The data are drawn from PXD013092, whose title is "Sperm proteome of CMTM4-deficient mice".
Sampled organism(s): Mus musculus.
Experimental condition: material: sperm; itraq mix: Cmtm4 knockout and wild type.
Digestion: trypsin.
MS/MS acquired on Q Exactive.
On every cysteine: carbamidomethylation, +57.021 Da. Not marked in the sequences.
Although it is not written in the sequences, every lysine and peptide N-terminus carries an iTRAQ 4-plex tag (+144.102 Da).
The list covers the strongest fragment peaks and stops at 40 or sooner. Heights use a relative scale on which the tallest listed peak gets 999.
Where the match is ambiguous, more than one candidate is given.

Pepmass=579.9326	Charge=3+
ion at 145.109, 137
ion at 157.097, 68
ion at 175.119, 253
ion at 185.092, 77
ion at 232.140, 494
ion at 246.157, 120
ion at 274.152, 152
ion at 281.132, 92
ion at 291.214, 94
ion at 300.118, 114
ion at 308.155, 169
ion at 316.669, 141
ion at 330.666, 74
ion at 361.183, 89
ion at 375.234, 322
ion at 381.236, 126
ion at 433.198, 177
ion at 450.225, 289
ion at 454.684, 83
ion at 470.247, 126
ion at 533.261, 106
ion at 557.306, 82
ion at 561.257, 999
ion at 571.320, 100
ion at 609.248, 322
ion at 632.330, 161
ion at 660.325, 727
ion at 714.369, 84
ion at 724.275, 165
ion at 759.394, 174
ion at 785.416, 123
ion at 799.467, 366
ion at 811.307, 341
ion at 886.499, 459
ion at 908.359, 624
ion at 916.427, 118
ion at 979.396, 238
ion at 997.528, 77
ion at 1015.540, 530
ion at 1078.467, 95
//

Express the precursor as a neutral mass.
With 1.00728 as the proton mass, (m/z − 1.00728) × 3 = 1736.776 Da.

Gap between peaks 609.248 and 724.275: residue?
Gap of 115.027 observed, consistent with residue mass 115.027 for aspartate (D).

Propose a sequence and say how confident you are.
AGCQVVAPSDMMDGR [99%]

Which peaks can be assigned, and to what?
561.257	b(4)
660.325	b(5)
908.359	y(8)
232.140	y(2)
811.307	y(7)
609.248	y(5)
175.119	y(1)
979.396	y(9)
433.198	b(3)
759.394	b(6)
724.275	y(6)
632.330	a(5)
145.109	whole tag
300.118	int. PSD
533.261	a(4)
1078.467	y(10)
454.684	y(8)(2+)
185.092	int. PS
157.097	int. PS-CO